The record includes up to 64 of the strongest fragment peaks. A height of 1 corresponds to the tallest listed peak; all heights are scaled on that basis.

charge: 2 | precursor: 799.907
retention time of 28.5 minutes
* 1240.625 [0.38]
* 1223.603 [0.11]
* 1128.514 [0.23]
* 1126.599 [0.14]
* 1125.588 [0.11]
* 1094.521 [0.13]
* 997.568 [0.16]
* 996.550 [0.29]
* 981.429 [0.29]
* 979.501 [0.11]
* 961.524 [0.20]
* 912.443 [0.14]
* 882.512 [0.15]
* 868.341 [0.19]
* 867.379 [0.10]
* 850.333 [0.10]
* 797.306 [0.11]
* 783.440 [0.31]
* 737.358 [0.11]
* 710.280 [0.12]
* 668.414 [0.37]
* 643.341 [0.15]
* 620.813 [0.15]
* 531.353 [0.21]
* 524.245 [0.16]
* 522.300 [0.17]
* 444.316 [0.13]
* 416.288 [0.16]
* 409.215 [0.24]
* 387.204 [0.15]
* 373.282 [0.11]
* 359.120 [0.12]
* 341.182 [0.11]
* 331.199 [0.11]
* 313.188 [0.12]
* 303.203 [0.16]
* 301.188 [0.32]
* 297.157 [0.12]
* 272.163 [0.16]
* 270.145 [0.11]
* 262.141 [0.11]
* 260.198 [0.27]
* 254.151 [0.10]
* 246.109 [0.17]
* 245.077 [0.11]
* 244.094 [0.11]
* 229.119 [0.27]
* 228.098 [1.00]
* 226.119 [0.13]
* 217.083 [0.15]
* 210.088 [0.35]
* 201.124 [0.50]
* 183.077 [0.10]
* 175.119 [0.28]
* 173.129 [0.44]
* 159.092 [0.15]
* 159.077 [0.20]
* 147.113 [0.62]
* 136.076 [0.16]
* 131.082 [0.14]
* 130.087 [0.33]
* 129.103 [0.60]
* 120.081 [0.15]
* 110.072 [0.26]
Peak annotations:
147.11	y1
260.20	y2
373.28	y3
444.32	y4
531.35	y5
668.41	y6
783.44	y7
882.51	y8
996.55	y9
1125.59	y10
1240.63	y11
620.81	y11^2
159.08	b2
246.11	b3
129.10	y1-H2O
130.09	y1-NH3
1223.60	y11-NH3
228.10	b3-H2O
341.18	b4-H2O
131.08	a2
173.13	int SL-CO
201.12	int SL
217.08	int N(deam)E-CO
229.12	int LN(deam)
244.09	int EN
245.08	int N(deam)E
254.15	int SAL-H2O
272.16	int SAL
359.12	int N(deam)EN
110.07	H immonium
1126.60	y10+i
Putative peptide: ASSLN(deam)ENVDHSALLK (0.98)
PTMs: deamidation on N5
Formula: C67H111N19O26
Bond coverage: 13 of 14
Source protein: Neurabin-2 (PPP1R9B, Q96SB3)
Residues: 98-112
Neutral mass: 1597.799 Da
Order not shown by the fragments: A1-S2

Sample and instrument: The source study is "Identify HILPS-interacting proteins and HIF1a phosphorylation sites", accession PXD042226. The analysed material came from Homo sapiens. Experimental condition: material: in vitro kinase reaction (recombinant GST-HIF1a); treatment: kinase: PLK1 T210D (active). Digestion protease: trypsin. Data were collected with HCD fragmentation on Q Exactive.